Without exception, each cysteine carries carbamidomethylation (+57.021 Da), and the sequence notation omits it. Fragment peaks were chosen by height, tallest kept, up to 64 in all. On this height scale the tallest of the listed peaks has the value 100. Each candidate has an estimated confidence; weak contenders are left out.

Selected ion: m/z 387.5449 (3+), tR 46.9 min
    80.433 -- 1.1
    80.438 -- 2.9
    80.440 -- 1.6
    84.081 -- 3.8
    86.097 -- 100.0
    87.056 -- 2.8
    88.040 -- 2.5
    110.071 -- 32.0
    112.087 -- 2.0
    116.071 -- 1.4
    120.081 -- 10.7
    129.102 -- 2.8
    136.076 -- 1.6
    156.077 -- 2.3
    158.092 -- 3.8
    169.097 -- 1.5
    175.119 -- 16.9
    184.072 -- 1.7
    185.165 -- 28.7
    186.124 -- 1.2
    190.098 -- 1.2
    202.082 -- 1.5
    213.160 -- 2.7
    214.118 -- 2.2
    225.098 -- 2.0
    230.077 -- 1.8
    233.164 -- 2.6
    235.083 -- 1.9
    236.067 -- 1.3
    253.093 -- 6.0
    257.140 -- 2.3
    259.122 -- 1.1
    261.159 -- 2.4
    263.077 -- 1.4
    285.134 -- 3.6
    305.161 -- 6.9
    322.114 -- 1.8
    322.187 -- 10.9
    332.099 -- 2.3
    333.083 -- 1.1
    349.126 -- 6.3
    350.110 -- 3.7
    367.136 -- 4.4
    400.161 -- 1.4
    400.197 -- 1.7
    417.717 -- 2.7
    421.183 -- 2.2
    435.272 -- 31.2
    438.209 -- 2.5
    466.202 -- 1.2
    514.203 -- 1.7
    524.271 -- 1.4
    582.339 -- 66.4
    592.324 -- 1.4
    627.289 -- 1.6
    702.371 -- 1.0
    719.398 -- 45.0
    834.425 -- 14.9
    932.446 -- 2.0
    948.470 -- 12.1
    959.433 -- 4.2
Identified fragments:
mz,ion
175.119,y(1)
322.187,y(2)
435.272,y(3)
582.339,y(4)
719.398,y(5)
834.425,y(6)
417.717,y(6)++
948.470,y(7)
524.271,y(8)++
213.160,b(2)
158.092,y(1)-NH3
305.161,y(2)-NH3
702.371,y(5)-NH3
185.165,a(2)
186.124,internal VN-CO
202.082,internal ND-CO
214.118,internal VN
225.098,internal DH-CO
230.077,internal ND
233.164,internal FL-CO
253.093,internal DH
257.140,internal HF-CO
261.159,internal FL
285.134,internal HF
367.136,internal NDH
400.161,internal DHF
466.202,internal VNDH
514.203,internal NDHF
86.097,immonium L/I
87.056,immonium N
88.040,immonium D
110.071,immonium H
112.087,immonium R-NH3
120.081,immonium F
Best candidate: LVNDHFLFR
Match confidence: near certain
PTMs: none
Elemental formula: C55H81N15O13
Theoretical neutral mass: 1159.6138 Da
Measured neutral mass: 1159.613 Da
Residues the ladder does not order: none

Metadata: Sample species: Schistosoma mansoni. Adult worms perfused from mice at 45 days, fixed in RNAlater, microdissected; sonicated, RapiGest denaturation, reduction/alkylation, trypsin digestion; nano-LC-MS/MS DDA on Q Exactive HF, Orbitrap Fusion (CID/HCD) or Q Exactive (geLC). Conditions of this sample: material: esophageal fragment; time: adult, 45 days after mouse infection. The proteins underwent trypsin digestion.